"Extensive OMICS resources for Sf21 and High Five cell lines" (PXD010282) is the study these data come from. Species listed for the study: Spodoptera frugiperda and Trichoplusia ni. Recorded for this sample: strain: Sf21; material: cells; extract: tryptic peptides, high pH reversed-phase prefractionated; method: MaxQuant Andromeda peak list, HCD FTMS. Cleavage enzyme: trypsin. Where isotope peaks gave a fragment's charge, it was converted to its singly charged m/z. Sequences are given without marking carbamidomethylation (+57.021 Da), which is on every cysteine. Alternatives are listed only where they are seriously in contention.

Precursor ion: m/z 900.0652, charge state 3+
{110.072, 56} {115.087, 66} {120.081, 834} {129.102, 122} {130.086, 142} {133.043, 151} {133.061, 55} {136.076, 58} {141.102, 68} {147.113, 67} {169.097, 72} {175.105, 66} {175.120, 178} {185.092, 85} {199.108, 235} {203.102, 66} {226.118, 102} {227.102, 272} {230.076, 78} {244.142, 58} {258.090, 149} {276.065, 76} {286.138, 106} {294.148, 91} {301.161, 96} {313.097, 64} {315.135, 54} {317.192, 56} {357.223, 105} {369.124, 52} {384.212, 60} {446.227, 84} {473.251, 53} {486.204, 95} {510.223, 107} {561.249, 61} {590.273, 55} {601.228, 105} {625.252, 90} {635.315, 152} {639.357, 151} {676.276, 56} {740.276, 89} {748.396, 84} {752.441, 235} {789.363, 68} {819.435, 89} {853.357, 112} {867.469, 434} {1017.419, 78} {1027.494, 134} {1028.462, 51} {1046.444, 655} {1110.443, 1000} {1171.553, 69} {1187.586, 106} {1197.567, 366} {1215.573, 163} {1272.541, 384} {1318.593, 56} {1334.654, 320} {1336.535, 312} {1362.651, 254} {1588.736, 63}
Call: GSRPQLLDCSTFPEPCLDDSEM[+15.9949]K
Conf.: 0.99
Mods: oxidation on M22
Chemical formula: C111H176N30O42S3
Calculated monoisotopic mass: 2697.1721 Da
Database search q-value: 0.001
Measured neutral mass: 2697.174 Da
Explained peaks: immonium F at 120.08, y1-H2O+ at 129.10, y1-NH3+ at 130.09, immonium C(cam) at 133.04, y1+ at 147.11, internal-PE-CO at 199.11, internal-PQ at 226.12, internal-PE at 227.10, internal-SR at 244.14, internal-PC at 258.09, internal-DC at 276.07, y2+ at 294.15, b3+ at 301.16, y4-CH4SO+ at 446.23, internal-PCLD at 486.20, y4+ at 510.22, y5-CH4SO+ at 561.25, internal-PCLDD at 601.23, y5+ at 625.25, b6+ at 639.36, y6-CH4SO+ at 676.28, y6+ at 740.28, b7+ at 752.44, y7-CH4SO+ at 789.36, y7+ at 853.36, b8+ at 867.47, b9+ at 1027.49, b18-H2O++ at 1028.46, y9-CH4SO+ at 1046.44, y9+ at 1110.44, a11+ at 1187.59, b11-H2O+ at 1197.57, b11+ at 1215.57, y11-CH4SO+ at 1272.54, a12+ at 1334.65, y11+ at 1336.54, b12+ at 1362.65, b14+ at 1588.74